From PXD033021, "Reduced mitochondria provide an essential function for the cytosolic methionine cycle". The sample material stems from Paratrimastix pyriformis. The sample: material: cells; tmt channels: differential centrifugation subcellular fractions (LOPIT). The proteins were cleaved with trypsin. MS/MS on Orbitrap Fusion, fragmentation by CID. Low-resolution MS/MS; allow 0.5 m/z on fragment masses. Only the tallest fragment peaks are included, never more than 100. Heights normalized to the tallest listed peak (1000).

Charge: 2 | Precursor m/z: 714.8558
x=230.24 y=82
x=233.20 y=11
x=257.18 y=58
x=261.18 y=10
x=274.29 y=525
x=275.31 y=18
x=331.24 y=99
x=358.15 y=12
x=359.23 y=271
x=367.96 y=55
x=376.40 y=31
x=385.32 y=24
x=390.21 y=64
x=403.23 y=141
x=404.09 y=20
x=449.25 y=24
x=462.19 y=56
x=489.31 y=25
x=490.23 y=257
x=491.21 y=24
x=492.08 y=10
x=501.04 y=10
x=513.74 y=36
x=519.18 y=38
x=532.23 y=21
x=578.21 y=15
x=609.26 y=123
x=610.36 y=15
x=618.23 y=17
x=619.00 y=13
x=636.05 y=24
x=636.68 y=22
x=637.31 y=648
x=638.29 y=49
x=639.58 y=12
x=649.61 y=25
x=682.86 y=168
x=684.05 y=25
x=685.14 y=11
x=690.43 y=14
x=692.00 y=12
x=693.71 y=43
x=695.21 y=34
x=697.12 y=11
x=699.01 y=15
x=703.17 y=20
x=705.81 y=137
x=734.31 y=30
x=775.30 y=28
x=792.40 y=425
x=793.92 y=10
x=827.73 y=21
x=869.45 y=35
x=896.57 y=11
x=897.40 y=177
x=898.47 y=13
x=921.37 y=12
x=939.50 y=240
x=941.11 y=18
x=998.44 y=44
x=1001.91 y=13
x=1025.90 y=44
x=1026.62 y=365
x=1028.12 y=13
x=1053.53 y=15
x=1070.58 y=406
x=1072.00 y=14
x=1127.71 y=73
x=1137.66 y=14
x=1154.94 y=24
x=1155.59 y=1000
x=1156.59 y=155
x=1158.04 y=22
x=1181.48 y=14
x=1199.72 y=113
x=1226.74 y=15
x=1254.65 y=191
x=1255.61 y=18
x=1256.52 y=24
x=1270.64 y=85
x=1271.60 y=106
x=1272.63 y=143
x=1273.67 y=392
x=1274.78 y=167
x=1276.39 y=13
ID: [TMT6plex]-EMFPYEEVR, probability 99%
PTMs: a TMT 6/10/11-plex tag on the N-terminus
Chemical formula: C62[13C]4H98N13[15N]O19S
Precursor error: +0.9 ppm
Explained intensity: 71%
Cleavages seen: 8 of 8
Source protein: Pyruvate:ferredoxin oxidoreductase (PAPYR_7937, A0ABQ8UEB4)
Protein's organism: Paratrimastix pyriformis
Precursor neutral mass: 1427.697 Da
Order not shown by the fragments: none
Assignments: 257.18 = y2-17, 274.29 = y2, 331.24 = a1, 359.23 = b1, 385.32 = y3-18, 403.23 = y3, 404.09 = y3 13C, 462.19 = a2, 490.23 = b2, 491.21 = b2 13C, 532.23 = y4, 609.26 = a3, 637.31 = b3, 638.29 = b3 13C, 695.21 = y5, 705.81 = p-18^2, 734.31 = b4, 775.30 = y6-17, 792.40 = y6, 869.45 = a5, 897.40 = b5, 898.47 = b5 13C, 939.50 = y7, 998.44 = a6, 1026.62 = b6, 1070.58 = y8, 1155.59 = b7, 1156.59 = b7 13C, 1254.65 = b8, 1255.61 = b8 13C